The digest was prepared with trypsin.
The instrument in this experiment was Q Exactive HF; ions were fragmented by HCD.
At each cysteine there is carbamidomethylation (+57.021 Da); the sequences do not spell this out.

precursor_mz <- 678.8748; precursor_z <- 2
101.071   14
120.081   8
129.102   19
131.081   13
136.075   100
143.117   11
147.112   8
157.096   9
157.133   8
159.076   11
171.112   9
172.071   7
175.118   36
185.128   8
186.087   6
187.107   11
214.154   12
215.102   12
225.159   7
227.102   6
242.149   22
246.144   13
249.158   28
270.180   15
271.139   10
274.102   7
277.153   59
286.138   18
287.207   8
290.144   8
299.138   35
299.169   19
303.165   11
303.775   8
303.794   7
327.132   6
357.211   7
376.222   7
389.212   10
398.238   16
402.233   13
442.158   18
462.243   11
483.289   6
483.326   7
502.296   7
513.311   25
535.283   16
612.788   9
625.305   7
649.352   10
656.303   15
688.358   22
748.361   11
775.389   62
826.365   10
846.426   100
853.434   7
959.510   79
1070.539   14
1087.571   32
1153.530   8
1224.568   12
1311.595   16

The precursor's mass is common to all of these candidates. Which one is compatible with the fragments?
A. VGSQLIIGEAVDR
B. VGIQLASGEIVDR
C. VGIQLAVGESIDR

B, peptide VGIQLASGEIVDR.

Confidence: secure
Identified fragments: imm Q = 101.071, a2 = 129.102, b2 = 157.096, y1 = 175.118, b3 = 270.180, internal SGE = 274.102, y2 = 290.144, internal GIQ = 299.169, y3 = 389.212, b4 = 398.238, y4 = 502.296, y10-H2O++ = 535.283, y6 = 688.358, y7 = 775.389, y8 = 846.426, y9 = 959.510, y10-NH3 = 1070.539, y10 = 1087.571